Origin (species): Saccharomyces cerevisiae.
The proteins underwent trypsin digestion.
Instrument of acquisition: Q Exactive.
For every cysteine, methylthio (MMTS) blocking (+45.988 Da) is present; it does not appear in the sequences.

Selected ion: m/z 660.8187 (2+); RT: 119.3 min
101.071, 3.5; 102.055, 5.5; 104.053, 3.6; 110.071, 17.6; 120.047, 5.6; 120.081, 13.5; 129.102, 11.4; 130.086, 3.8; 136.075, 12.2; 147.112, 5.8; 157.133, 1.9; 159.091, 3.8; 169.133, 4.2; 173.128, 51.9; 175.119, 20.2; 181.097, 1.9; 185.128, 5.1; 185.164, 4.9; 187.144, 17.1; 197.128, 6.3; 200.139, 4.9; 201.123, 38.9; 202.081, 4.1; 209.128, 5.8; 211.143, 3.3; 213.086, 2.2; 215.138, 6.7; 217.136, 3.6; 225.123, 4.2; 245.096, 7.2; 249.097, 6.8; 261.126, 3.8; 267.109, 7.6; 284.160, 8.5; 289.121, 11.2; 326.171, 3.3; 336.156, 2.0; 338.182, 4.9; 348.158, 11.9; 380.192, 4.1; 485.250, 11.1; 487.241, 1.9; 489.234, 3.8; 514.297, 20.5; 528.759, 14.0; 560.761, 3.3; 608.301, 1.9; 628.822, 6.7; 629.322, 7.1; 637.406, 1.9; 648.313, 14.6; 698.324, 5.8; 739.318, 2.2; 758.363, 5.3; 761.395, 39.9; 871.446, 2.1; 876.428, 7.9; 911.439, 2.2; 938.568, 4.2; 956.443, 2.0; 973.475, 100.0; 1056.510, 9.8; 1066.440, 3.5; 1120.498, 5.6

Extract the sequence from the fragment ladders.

The neutral mass of the precursor (m/z 660.8187, 2+) is 1319.623 Da.

Reading from the C-terminal end, the y series starts at water plus a proton (19.018):
y1 175.119: +156.101 = R
y2 338.182: +163.063 = Y
y3 485.250: +147.068 = F
y4 648.313: +163.063 = Y
y5 761.395: +113.082 = L/I
y6 876.428: +115.033 = D
y7 973.475: +97.047 = P
From the last y ion up to MH+: 347.16 = a gap (residues unknown)

b series, read from the N-terminus, starting from a proton (1.007):
b2 201.123: +200.116 = a gap that could be L/I + S, or T + V
b3 348.158: +147.035 = M(+15.99)

Partial sequence: [gap 200.116]M(+15.99)PDLYFYR. Any L could be I.

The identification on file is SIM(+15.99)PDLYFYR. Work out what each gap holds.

Gap 200.116 -> SI (200.116)
The whole peptide comes to 1319.622 Da, against 1319.623 measured.

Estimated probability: 99%
Assignments: y7 (973.475), a2 (173.128), y5 (761.395), b2 (201.123), y1 (175.119), y4 (648.313), y8-CH4SO++ (528.759), imm(F) (120.081), imm(Y) (136.075), b3 (348.158), y3 (485.250), y8-CH4SO (1056.510), b3-CH4SO (284.160), y6 (876.428), internal-M(+15.99)P (245.096), precursor-CH4SO++ isotope (629.322), precursor-CH4SO++ (628.822), y2 (338.182), internal-PDLY (489.234), internal-IM(+15.99) (261.126), imm(M) (104.053), y8++ (560.761), internal-PDL (326.171), internal-PD (213.086), y7-NH3 (956.443), y7++ (487.241), y9-H2O++ (608.301)